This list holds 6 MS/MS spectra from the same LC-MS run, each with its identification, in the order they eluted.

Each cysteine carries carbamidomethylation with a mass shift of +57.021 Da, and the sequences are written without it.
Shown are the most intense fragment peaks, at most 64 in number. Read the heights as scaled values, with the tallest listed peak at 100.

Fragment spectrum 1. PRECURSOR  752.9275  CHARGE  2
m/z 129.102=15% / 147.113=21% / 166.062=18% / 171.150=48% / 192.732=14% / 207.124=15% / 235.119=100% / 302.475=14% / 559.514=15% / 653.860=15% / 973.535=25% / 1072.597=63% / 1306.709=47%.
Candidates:
#1 VVPHVDLEREALK (90%)
Molecular formula: C67H113N19O20
Share of listed intensity explained: 85%
Measured neutral mass: 1503.840 Da
Peaks accounted for:
m/z 129.102=15% [y1-18] / 147.113=21% [y1] / 166.062=18% [?] / 171.150=48% [a2] / 192.732=14% [?] / 207.124=15% [internal PH-28] / 235.119=100% [internal PH] / 302.475=14% [?] / 559.514=15% [?] / 653.860=15% [y11^2] / 973.535=25% [y8] / 1072.597=63% [y9] / 1306.709=47% [y11].

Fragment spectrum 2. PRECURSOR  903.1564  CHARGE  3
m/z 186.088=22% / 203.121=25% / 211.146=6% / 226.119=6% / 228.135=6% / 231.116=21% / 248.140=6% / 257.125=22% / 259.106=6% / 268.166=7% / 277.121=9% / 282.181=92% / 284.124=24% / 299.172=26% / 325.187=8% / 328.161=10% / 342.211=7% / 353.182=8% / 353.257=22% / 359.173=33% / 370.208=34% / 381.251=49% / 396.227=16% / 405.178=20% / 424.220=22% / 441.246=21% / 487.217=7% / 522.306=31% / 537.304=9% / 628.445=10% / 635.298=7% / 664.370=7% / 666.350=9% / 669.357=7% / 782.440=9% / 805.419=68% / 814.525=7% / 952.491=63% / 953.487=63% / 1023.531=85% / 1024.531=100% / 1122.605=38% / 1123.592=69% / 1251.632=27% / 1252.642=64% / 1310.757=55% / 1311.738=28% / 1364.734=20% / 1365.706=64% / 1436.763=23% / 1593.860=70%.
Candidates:
#1 MVQFEVPAIVPADPDANVADLLVKR (90%)
Molecular formula: C122H199N31O36S
Share of listed intensity explained: 15%
Measured neutral mass: 2706.447 Da
Peaks accounted for:
m/z 186.088=22% [?] / 203.121=25% [a2] / 211.146=6% [?] / 226.119=6% [?] / 228.135=6% [?] / 231.116=21% [b2] / 248.140=6% [?] / 257.125=22% [?] / 259.106=6% [?] / 268.166=7% [?] / 277.121=9% [?] / 282.181=92% [?] / 284.124=24% [?] / 299.172=26% [?] / 325.187=8% [?] / 328.161=10% [?] / 342.211=7% [?] / 353.182=8% [?] / 353.257=22% [?] / 359.173=33% [b3] / 370.208=34% [?] / 381.251=49% [?] / 396.227=16% [?] / 405.178=20% [?] / 424.220=22% [?] / 441.246=21% [?] / 487.217=7% [?] / 522.306=31% [?] / 537.304=9% [?] / 628.445=10% [y5] / 635.298=7% [b5] / 664.370=7% [?] / 666.350=9% [?] / 669.357=7% [?] / 782.440=9% [?] / 805.419=68% [?] / 814.525=7% [y7] / 952.491=63% [?] / 953.487=63% [?] / 1023.531=85% [?] / 1024.531=100% [?] / 1122.605=38% [?] / 1123.592=69% [?] / 1251.632=27% [?] / 1252.642=64% [?] / 1310.757=55% [y12] / 1311.738=28% [?] / 1364.734=20% [?] / 1365.706=64% [?] / 1436.763=23% [?] / 1593.860=70% [y15].
Apparently also in the isolation window: ALNAALEVAFPADSIFR, charge 2, m/z 902.98; its peaks: b3 299.172, b4 370.208, b5 441.246, y4 522.306, b8 782.440, y7 805.419, y8 952.491, y9 1023.531, y11 1251.632

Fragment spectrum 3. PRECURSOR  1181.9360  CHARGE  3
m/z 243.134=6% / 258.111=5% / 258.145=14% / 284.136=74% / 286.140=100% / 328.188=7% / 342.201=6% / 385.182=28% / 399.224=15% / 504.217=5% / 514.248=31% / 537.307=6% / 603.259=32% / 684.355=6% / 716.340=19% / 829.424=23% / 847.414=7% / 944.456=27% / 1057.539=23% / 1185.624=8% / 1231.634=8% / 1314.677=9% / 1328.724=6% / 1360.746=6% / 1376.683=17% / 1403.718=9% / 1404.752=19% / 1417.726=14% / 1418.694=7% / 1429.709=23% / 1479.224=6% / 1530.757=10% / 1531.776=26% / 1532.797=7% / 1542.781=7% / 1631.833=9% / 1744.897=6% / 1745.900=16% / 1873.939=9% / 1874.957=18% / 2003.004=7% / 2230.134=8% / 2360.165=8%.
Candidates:
#1 DAVIDLGYVERGELTLEQLDEKLDLLSMTHAG (99%)
Molecular formula: C154H251N39O54S
Share of listed intensity explained: 76%
Measured neutral mass: 3542.786 Da
Peaks accounted for:
m/z 243.134=6% [internal EL] / 258.111=5% [?] / 258.145=14% [a3] / 284.136=74% [y3] / 286.140=100% [b3] / 328.188=7% [internal VID] / 342.201=6% [internal IDL] / 385.182=28% [y4] / 399.224=15% [b4] / 504.217=5% [?] / 514.248=31% [b5] / 537.307=6% [?] / 603.259=32% [y6] / 684.355=6% [b7] / 716.340=19% [y7] / 829.424=23% [y8] / 847.414=7% [b8] / 944.456=27% [y9] / 1057.539=23% [y10] / 1185.624=8% [y11] / 1231.634=8% [b11] / 1314.677=9% [y12] / 1328.724=6% [?] / 1360.746=6% [?] / 1376.683=17% [?] / 1403.718=9% [?] / 1404.752=19% [?] / 1417.726=14% [?] / 1418.694=7% [?] / 1429.709=23% [y13] / 1479.224=6% [?] / 1530.757=10% [b14] / 1531.776=26% [?] / 1532.797=7% [?] / 1542.781=7% [y14] / 1631.833=9% [b15] / 1744.897=6% [b16] / 1745.900=16% [?] / 1873.939=9% [b17] / 1874.957=18% [b17 13C] / 2003.004=7% [?] / 2230.134=8% [b20] / 2360.165=8% [?].

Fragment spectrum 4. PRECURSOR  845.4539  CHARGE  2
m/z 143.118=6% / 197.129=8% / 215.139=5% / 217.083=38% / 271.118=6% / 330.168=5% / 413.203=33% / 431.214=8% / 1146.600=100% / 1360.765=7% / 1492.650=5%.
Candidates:
#1 SEITIPTIIEMMVGR (90%)
Molecular formula: C73H128N18O23S2
Share of listed intensity explained: 89%
Protein match: Sugar ABC transporter ATP-binding protein (NMQ05_16050, A0ACD4B5C2)
Measured neutral mass: 1688.893 Da
Peaks accounted for:
m/z 143.118=6% [?] / 197.129=8% [internal IT-18] / 215.139=5% [internal IT] / 217.083=38% [b2] / 271.118=6% [?] / 330.168=5% [b3] / 413.203=33% [b4-18] / 431.214=8% [b4] / 1146.600=100% [y10] / 1360.765=7% [?] / 1492.650=5% [?].

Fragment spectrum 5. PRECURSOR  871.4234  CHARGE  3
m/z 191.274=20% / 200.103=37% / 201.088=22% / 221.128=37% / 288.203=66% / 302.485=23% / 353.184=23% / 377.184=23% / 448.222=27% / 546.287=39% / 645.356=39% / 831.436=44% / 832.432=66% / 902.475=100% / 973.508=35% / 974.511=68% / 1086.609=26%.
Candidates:
#1 TFGAAPSYDTPAM[Oxidation]AELAAWVEEIR (90%)
Molecular formula: C117H174N28O38S
Share of listed intensity explained: 71%
Measured neutral mass: 2611.248 Da
Peaks accounted for:
m/z 191.274=20% [?] / 200.103=37% [internal GAA] / 201.088=22% [internal AE] / 221.128=37% [a2] / 288.203=66% [y2] / 302.485=23% [?] / 353.184=23% [?] / 377.184=23% [b4] / 448.222=27% [b5] / 546.287=39% [y4] / 645.356=39% [y5] / 831.436=44% [y6] / 832.432=66% [?] / 902.475=100% [y7] / 973.508=35% [y8] / 974.511=68% [?] / 1086.609=26% [y9].

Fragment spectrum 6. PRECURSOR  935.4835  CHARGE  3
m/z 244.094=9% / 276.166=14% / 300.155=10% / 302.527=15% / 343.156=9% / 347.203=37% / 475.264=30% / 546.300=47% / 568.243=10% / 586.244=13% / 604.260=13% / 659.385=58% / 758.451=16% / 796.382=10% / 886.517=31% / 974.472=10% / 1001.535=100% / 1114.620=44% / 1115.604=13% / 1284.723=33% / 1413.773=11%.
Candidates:
#1 TTQDGTPITAEYIEGLIDQVLAQATR (90%)
Molecular formula: C121H198N32O44
Share of listed intensity explained: 89%
Measured neutral mass: 2803.429 Da
Peaks accounted for:
m/z 244.094=9% [internal QD] / 276.166=14% [y2] / 300.155=10% [internal IEG] / 302.527=15% [?] / 343.156=9% [?] / 347.203=37% [y3] / 475.264=30% [y4] / 546.300=47% [y5] / 568.243=10% [?] / 586.244=13% [b6-18] / 604.260=13% [b6] / 659.385=58% [y6] / 758.451=16% [y7] / 796.382=10% [b8-18] / 886.517=31% [y8] / 974.472=10% [?] / 1001.535=100% [y9] / 1114.620=44% [y10] / 1115.604=13% [?] / 1284.723=33% [y12] / 1413.773=11% [y13].

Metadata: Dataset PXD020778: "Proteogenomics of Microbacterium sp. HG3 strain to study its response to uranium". The sample originates from Microbacterium sp. The study examines the proteome of Microbacterium sp. HG3 exposed to 10 µM uranyl nitrate compared with unexposed control cultures. Samples were taken 30 min, 4 h and 24 h after exposure, and spectra were searched against a protein database derived from the strain's complete genome. Sample details: strain: HG3. Digestion of the proteins employed trypsin. Spectrometer: Q Exactive HF.